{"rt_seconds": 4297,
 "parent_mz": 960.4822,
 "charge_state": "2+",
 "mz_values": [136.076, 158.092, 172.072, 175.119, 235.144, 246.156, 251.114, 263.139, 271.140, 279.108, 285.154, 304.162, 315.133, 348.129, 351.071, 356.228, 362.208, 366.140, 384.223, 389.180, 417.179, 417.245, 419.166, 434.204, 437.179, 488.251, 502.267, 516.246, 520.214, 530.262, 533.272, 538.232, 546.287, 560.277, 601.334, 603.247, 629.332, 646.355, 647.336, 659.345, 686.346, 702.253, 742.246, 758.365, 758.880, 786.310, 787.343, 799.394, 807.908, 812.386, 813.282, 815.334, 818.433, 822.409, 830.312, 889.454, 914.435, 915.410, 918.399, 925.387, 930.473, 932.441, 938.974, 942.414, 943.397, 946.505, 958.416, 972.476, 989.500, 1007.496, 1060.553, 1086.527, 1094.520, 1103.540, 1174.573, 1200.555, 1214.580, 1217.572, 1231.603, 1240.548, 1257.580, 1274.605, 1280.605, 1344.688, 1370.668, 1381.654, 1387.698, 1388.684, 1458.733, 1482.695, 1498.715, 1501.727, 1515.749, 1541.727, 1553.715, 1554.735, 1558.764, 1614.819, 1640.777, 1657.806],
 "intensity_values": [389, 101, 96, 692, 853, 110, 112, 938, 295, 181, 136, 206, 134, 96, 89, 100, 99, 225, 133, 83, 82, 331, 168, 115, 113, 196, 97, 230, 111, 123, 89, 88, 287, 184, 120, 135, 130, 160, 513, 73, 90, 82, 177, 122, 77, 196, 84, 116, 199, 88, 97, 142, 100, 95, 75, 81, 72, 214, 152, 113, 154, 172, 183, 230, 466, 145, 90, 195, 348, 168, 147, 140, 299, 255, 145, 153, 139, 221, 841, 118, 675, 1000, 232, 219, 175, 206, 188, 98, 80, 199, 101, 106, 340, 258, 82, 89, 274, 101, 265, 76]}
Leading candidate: VYVGNLGNNGNK[Carbamyl]TELER - fairly high, 90%
Mods: carbamylation on K12; Calculated mass: 1918.9497 Da; Share of listed intensity explained: 52%; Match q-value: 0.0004; Organism: Homo sapiens; Measured neutral mass: 1918.950 Da
Annotated peaks:
| m/z | ion |
|---|---|
| 175.119 | y1 |
| 304.162 | y2 |
| 417.245 | y3 |
| 546.287 | y4 |
| 647.336 | y5 |
| 818.433 | y6 |
| 989.500 | y8 |
| 1103.540 | y9 |
| 1217.572 | y10 |
| 1274.605 | y11 |
| 1387.698 | y12 |
| 1501.727 | y13 |
| 1558.764 | y14 |
| 1657.806 | y15 |
| 263.139 | b2 |
| 362.208 | b3 |
| 533.272 | b5 |
| 646.355 | b6 |
| 158.092 | y1-17 |
| 972.476 | y8-17 |
| 1086.527 | y9-17 |
| 1200.555 | y10-17 |
| 1257.580 | y11-17 |
| 1370.668 | y12-17 |
| 1541.727 | y14-17 |
| 1640.777 | y15-17 |
| 516.246 | b5-17 |
| 629.332 | b6-17 |
| 686.346 | b7-17 |
| 914.435 | b9-17 |
| 235.144 | a2 |
| 172.072 | int GN |
| 271.140 | int VGN |
| 285.154 | int GNL |
| 384.223 | int VGNL |
| 434.204 | int YVGN |
| 136.076 | imm. Y |

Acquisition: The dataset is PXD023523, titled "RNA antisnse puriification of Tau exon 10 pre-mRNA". The origin of the sample is Homo sapiens. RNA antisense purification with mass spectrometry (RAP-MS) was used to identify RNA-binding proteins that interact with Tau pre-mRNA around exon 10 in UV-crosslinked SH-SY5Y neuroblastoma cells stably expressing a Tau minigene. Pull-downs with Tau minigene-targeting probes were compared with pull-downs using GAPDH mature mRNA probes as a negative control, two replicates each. Recorded for this sample: strain: SH-SY5Y; material: cells; genotype: stably expressing Tau minigene; treatment: Tau minigene pre-mRNA probe pull-down; extract: RNA antisense purification after UV crosslinking. For digestion, trypsin was used. Mass spectrometer: Q Exactive HF. Fragmentation method: HCD.